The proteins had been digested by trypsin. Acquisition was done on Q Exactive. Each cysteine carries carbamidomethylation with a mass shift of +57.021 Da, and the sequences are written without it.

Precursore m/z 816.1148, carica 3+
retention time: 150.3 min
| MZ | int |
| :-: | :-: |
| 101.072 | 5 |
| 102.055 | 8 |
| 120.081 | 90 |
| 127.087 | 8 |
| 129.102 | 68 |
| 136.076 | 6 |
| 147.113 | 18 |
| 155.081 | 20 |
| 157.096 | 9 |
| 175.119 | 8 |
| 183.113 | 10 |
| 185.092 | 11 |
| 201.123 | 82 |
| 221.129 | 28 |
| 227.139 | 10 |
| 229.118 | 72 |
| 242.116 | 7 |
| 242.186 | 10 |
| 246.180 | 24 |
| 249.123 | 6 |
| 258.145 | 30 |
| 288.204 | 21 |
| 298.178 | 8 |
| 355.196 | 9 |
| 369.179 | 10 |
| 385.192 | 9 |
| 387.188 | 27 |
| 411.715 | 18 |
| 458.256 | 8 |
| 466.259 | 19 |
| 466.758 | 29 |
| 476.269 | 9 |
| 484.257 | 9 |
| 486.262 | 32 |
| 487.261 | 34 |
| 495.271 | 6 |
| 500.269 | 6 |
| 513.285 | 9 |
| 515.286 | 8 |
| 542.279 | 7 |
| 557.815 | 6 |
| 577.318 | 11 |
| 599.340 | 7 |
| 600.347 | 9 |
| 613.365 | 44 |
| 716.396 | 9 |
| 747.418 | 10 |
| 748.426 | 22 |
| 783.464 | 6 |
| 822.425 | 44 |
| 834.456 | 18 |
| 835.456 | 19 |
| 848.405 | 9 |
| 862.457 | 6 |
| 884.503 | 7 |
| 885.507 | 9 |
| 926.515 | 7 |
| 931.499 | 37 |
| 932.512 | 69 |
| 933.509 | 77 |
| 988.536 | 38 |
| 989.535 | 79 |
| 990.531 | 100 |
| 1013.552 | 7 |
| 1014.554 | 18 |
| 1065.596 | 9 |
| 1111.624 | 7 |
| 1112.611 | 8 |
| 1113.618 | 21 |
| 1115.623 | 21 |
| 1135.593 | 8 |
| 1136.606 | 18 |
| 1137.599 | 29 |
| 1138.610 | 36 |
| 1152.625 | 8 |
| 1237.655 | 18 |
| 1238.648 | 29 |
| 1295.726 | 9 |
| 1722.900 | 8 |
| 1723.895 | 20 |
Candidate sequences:
1. VETGVIKPGMVVTFGPSGLTTEVK (uncertain)
2. VETGVLKPGMVVTFGPSGLTTEVK (uncertain)
Leucine and isoleucine cannot be told apart here.
Fragment annotation, taking the likeliest candidate:
102.055	E immonium
120.081	F immonium
129.102	y1-H2O+
147.113	y1+
201.123	a2+
229.118	b2+
242.116	internal GPS
246.180	y2+
258.145	internal TGV
355.196	internal PSGL
369.179	b4-H2O+
385.192	internal PGMV
387.188	b4+
458.256	y4-H2O+
466.259	y9++
476.269	y4+
484.257	internal PGMVV
486.262	b5+
577.318	y5+
599.340	b6+
747.418	y7+
834.456	y8+
835.456	y8+ isotope
926.515	b19-H2O++
931.499	y9+
988.536	y10+
1111.624	b11+
1135.593	y11+